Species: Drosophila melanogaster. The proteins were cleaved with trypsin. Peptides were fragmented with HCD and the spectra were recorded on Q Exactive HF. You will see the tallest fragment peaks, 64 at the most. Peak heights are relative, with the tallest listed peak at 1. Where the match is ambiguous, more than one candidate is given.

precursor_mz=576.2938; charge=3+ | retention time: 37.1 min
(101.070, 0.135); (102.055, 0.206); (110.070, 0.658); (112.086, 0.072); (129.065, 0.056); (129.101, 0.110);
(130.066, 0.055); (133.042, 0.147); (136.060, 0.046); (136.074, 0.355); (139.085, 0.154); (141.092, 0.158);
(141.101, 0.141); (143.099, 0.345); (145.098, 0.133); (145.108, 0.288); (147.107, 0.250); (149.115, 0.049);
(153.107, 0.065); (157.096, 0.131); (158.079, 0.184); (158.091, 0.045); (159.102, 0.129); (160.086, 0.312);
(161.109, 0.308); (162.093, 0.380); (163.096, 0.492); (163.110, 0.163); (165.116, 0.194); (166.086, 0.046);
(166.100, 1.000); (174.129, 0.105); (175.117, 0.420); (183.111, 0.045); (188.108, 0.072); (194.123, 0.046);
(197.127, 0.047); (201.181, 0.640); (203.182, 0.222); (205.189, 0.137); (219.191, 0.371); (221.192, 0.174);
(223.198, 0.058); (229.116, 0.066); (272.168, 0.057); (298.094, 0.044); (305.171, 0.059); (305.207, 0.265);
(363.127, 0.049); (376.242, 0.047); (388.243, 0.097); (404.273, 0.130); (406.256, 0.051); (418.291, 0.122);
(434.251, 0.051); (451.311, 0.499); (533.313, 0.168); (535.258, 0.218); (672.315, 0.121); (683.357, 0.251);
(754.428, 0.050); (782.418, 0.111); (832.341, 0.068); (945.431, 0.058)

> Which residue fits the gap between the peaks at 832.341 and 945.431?
The gap is 113.090, which matches leucine or isoleucine (L/I), residue mass 113.084.

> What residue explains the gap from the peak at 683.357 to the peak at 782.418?
They sit 99.061 apart, and that matches valine (V) (residue mass 99.068).

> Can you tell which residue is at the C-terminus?
R, that is, arginine.

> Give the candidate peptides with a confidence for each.
[+304.2054]-TYGGVLC[+57.0215]HSC[+57.0215]LR (99%)

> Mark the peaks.
110.070 -> Imm-H; 175.117 -> y(1); 136.074 -> Imm-Y; 305.207 -> tag ion; 683.357 -> b(4); 535.258 -> y(4); 133.042 -> Imm-C(cam); 672.315 -> y(5); 782.418 -> b(5); 112.086 -> Imm-R-17; 832.341 -> y(6); 945.431 -> y(7); 406.256 -> b(1); 754.428 -> a(5); 158.091 -> y(1)-17